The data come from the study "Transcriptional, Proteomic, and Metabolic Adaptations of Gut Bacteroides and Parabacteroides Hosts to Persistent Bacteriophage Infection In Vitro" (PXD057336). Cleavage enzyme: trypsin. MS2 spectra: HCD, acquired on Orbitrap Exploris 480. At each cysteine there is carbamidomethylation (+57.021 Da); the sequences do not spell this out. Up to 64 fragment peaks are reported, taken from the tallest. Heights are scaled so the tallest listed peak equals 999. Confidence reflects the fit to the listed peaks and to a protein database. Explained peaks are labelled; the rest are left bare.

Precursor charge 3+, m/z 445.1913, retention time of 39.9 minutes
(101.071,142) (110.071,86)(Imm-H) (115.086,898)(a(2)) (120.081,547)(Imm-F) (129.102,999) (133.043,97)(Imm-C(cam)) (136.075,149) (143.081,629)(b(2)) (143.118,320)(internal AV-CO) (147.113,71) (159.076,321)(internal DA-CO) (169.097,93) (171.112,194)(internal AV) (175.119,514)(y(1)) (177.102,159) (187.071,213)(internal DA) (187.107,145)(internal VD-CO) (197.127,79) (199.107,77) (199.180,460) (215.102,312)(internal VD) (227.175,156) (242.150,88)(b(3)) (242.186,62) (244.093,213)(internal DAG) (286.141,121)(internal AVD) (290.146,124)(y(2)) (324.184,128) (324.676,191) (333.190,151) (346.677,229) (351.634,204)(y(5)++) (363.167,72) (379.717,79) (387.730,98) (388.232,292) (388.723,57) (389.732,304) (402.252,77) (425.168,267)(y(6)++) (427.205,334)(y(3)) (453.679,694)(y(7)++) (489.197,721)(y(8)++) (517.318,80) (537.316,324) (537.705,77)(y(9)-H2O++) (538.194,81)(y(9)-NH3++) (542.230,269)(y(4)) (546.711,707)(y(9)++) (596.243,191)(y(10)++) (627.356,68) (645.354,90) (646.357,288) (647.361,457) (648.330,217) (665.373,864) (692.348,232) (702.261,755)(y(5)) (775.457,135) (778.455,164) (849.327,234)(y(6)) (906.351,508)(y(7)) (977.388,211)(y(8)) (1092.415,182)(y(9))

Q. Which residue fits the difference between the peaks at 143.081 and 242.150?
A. The separation is 99.069, consistent with valine (V) at residue mass 99.068.

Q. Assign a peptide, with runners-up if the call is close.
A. {"AAVDAGFCDHDR": 0.99}

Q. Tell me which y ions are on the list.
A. y1, y2, y3, y4, y5, y6, y7, y8, y9 and y10.